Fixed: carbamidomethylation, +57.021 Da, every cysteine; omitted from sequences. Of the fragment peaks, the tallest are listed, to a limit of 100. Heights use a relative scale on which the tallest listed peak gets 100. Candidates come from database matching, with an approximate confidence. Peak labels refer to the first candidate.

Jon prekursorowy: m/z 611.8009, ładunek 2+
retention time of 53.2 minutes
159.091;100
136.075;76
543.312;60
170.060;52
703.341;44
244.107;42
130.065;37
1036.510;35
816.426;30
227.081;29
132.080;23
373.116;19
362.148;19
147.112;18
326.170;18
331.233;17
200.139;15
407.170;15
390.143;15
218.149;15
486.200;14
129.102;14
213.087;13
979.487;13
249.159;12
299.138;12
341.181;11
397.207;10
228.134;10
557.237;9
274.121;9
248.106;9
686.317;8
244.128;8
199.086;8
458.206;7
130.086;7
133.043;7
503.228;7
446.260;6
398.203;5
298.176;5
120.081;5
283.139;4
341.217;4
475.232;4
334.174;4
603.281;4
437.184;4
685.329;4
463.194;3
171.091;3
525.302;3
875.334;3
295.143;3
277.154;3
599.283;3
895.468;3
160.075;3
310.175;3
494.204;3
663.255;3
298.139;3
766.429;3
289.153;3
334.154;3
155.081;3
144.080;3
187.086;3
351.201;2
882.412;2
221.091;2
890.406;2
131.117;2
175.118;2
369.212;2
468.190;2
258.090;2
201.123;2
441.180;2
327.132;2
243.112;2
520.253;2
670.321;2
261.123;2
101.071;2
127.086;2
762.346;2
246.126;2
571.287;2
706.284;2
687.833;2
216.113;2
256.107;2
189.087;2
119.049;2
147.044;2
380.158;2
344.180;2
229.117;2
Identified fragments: y1-H2O 129.102 | y1-NH3 130.086 | C(cam) immonium 133.043 | Y immonium 136.075 | y1 147.112 | W immonium 159.091 | y2-H2O 200.139 | y2-NH3 201.123 | int. PD 213.087 | a2 216.113 | y2 218.149 | int. GY 221.091 | int. DI 229.117 | b2 244.107 | int. IC-CO 246.126 | int. YI-CO 249.159 | int. CP 258.090 | int. IC 274.121 | int. YI 277.154 | int. PDI 326.170 | y3 331.233 | int. GYI 334.174 | int. CPD 373.116 | int. PDIA 397.207 | b3 407.170 | int. YIC 437.184 | y4 446.260 | int. ICPD 486.200 | int. GYIC 494.204 | b4 520.253 | y5-H2O 525.302 | y5 543.312 | prec-NH3++ 603.281 | y6-H2O 685.329 | y6-NH3 686.317 | y6 703.341 | y7 816.426 | y8 979.487 | y9 1036.510
Proposed sequence: WGYICPDIAK (confident, 99%)
Modified residues: only the fixed ones; Calculated mass: 1221.5852 Da; Backbone bonds with an ion: 9 of 9; Source protein: Actin-related protein 3 (LOC116306201, A0A6P8J1Y2); Residues: 231-240; Observed mass: 1221.587 Da

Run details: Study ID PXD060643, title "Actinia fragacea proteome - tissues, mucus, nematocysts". The specimen is from Actinia fragacea. Conditions of this sample: material: nematocysts; extract: SDT buffer protein extract, trypsin digest. Proteins were subjected to digestion with trypsin. Instrument for these spectra: Q Exactive HF.